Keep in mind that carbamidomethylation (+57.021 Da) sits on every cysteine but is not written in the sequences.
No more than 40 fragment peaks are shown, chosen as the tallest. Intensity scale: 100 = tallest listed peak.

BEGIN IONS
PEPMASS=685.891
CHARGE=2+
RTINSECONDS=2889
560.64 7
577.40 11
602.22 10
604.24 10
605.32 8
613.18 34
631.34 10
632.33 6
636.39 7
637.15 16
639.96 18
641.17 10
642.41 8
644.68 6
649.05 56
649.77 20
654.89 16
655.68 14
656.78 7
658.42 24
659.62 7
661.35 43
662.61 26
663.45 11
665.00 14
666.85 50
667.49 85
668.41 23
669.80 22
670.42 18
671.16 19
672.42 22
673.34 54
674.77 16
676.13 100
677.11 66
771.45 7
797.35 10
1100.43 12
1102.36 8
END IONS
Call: QSNPLLIHVDTK(+6.02) (30%)
Neutral mass: 1369.767 Da
Annotated peaks: b6-NH3 (636.39)

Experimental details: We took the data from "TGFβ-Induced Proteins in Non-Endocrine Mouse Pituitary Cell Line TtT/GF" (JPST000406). Sample organism: Mus musculus. Conditions of this sample: strain: TtT/GF; material: cultured cells; silac mix: vehicle (light) and TGFβ (heavy); fraction: fraction 14. Digestion of the proteins employed trypsin. Measured on LTQ Orbitrap. Fragment tolerance: 0.5 m/z.